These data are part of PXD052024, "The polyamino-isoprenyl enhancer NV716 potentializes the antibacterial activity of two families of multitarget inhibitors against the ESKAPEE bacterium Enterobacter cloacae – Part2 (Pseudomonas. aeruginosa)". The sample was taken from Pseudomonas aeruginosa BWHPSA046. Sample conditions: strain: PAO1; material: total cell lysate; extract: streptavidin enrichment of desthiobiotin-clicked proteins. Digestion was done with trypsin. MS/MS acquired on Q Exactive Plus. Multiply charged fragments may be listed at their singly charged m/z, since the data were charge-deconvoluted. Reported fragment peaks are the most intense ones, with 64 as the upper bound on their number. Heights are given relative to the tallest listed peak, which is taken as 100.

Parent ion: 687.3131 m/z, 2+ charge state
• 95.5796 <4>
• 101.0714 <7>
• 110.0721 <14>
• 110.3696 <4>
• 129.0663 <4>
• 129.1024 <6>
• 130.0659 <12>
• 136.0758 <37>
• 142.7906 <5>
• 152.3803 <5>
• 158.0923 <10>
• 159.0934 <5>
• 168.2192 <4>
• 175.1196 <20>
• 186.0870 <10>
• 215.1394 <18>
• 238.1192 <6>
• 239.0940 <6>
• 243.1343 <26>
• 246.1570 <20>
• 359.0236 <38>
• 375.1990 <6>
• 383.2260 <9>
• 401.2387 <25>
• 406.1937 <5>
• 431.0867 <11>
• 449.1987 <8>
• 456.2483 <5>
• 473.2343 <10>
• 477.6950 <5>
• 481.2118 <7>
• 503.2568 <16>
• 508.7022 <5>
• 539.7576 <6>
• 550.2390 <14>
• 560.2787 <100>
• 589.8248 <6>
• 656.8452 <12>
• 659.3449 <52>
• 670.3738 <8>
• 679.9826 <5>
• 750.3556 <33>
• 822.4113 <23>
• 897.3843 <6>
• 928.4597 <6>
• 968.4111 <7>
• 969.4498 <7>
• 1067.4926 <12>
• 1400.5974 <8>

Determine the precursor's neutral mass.
1372.612 Da, which is the difference m/z − 1.00728 multiplied by 2.

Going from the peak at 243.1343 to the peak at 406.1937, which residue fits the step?
The distance between the peaks is 163.0594, which fits the residue mass of tyrosine (Y), 163.0633.

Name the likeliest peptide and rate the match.
LEYAM(ox)SLNC(cam)TR [almost certain]

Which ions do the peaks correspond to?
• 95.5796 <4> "?"
• 101.0714 <7> "?"
• 110.0721 <14> "?"
• 110.3696 <4> "?"
• 129.0663 <4> "?"
• 129.1024 <6> "?"
• 130.0659 <12> "?"
• 136.0758 <37> "immonium Y"
• 142.7906 <5> "?"
• 152.3803 <5> "?"
• 158.0923 <10> "y1-NH3"
• 159.0934 <5> "?"
• 168.2192 <4> "?"
• 175.1196 <20> "y1"
• 186.0870 <10> "?"
• 215.1394 <18> "a2"
• 238.1192 <6> "?"
• 239.0940 <6> "?"
• 243.1343 <26> "b2"
• 246.1570 <20> "?"
• 359.0236 <38> "?"
• 375.1990 <6> "?"
• 383.2260 <9> "?"
• 401.2387 <25> "?"
• 406.1937 <5> "b3"
• 431.0867 <11> "?"
• 449.1987 <8> "y7++"
• 456.2483 <5> "?"
• 473.2343 <10> "?"
• 477.6950 <5> "?"
• 481.2118 <7> "?"
• 503.2568 <16> "?"
• 508.7022 <5> "?"
• 539.7576 <6> "?"
• 550.2390 <14> "y4"
• 560.2787 <100> "?"
• 589.8248 <6> "?"
• 656.8452 <12> "?"
• 659.3449 <52> "?"
• 670.3738 <8> "?"
• 679.9826 <5> "?"
• 750.3556 <33> "y6"
• 822.4113 <23> "?"
• 897.3843 <6> "y7"
• 928.4597 <6> "?"
• 968.4111 <7> "y8"
• 969.4498 <7> "?"
• 1067.4926 <12> "y9-CH4SO"
• 1400.5974 <8> "?"